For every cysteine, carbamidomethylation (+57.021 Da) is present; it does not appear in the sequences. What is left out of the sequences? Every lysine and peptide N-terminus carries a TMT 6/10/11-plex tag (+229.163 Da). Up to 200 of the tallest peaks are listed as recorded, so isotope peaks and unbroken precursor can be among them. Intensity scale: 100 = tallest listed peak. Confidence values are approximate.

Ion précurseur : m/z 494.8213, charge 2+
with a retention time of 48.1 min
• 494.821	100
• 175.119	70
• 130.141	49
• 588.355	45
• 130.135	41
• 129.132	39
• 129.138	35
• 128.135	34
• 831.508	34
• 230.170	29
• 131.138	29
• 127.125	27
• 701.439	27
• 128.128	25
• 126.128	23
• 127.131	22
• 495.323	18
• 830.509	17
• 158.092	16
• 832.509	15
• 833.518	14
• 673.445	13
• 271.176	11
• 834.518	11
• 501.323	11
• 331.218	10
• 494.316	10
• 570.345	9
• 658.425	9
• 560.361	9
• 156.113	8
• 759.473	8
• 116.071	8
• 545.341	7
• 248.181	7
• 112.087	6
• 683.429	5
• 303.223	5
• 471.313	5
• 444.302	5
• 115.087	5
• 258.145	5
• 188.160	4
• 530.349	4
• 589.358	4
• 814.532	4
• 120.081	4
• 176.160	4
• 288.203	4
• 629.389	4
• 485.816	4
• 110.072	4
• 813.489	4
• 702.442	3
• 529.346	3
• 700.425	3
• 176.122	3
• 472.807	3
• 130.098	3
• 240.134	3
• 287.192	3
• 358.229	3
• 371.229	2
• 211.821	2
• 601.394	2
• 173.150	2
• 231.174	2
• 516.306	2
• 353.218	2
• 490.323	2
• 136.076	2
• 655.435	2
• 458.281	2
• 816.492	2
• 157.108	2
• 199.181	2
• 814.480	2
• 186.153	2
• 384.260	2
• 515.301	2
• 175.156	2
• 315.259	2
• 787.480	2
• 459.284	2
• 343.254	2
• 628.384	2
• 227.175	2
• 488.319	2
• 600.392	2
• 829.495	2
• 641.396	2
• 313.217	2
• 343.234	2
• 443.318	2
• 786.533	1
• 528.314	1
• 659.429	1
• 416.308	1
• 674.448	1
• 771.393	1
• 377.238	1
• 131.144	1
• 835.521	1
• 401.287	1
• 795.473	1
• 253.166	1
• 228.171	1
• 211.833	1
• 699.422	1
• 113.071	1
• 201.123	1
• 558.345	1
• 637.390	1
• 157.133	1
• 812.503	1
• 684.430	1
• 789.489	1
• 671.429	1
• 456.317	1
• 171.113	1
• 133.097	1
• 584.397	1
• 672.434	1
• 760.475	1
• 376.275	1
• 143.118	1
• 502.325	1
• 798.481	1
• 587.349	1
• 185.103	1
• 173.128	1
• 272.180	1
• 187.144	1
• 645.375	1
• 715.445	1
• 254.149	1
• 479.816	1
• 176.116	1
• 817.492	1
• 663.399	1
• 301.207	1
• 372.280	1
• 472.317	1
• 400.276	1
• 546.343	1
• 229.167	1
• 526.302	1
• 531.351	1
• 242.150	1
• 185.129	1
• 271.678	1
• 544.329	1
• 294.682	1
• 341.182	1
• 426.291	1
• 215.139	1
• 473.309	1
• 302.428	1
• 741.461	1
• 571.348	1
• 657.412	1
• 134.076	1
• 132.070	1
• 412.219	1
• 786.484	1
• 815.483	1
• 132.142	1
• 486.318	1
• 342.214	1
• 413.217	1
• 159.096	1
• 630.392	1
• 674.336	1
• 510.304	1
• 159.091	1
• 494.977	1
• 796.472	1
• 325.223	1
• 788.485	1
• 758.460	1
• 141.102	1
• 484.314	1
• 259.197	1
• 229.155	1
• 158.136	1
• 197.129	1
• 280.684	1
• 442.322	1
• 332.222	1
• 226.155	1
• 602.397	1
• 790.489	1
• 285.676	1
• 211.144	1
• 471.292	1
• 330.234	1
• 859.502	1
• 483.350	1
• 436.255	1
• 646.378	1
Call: TLGSLLR
ID confidence: 98%
PTMs: only the fixed ones
Monoisotopic mass: 987.6280 Da
Error: +0.1 ppm
Explained intensity: 73%
Backbone bonds with an ion: 6 of 6
Protein match: Geranylgeranyl reductase (Synpcc7942_0385, Q31RA2)
Location: 436-442
Taxon: Synechococcus elongatus
Observed mass: 987.628 Da
Order not fixed by the main ion series: none
What each peak is: imm(R-NH3) at 112.087 | tag reporter at 126.128 | tag reporter at 127.125 | tag reporter at 127.131 | tag reporter at 128.128 | tag reporter at 128.135 | tag reporter at 129.132 | tag reporter at 129.138 | tag reporter at 130.135 | tag reporter at 130.141 | tag reporter at 131.138 | tag reporter at 131.144 | tag reporter isotope at 132.142 | internal LG-CO at 143.118 | y1-H2O at 157.108 | y1-NH3 at 158.092 | y1-NH3 isotope at 159.096 | internal LG at 171.113 | internal SL-CO at 173.128 | y1 at 175.119 | y1 isotope at 176.122 | internal LL-CO at 199.181 | internal SL at 201.123 | internal LL at 227.175 | tag ion at 230.170 | tag ion isotope at 231.174 | internal LGS-H2O at 240.134 | internal LGS at 258.145 | y2-NH3 at 271.176 | y2-NH3 isotope at 272.180 | y2 at 288.203 | a1 at 303.223 | b1 at 331.218 | b1 isotope at 332.222 | internal LGSL at 371.229 | y3-NH3 at 384.260 | y3 at 401.287 | a2 at 416.308 | b2-H2O at 426.291 | b2 at 444.302 | y4-NH3 at 471.292 | precursor-H2O++ at 485.816 | precursor-H2O++ isotope at 486.318 | y4 at 488.319 | precursor++ at 494.821 | precursor++ isotope at 495.323 | b3 at 501.323 | b3 isotope at 502.325 | y5-NH3 at 528.314 | y5 at 545.341 | y5 isotope at 546.343 | a4 at 560.361 | b4-H2O at 570.345 | b4-H2O isotope at 571.348 | b4 at 588.355 | b4 isotope at 589.358 | y6-NH3 at 641.396 | y6 at 658.425 | y6 isotope at 659.429 | a5 at 673.445 | a5 isotope at 674.448 | b5-H2O at 683.429 | b5-H2O isotope at 684.430 | b5 at 701.439 | b5 isotope at 702.442 | a6 at 786.533 | b6 at 814.532

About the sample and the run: Taxonomy: Synechococcus elongatus PCC 7942 = FACHB-805. Experimental condition: strain: PCC 7942. The digestion used trypsin. Instrument for these spectra: Q Exactive HF.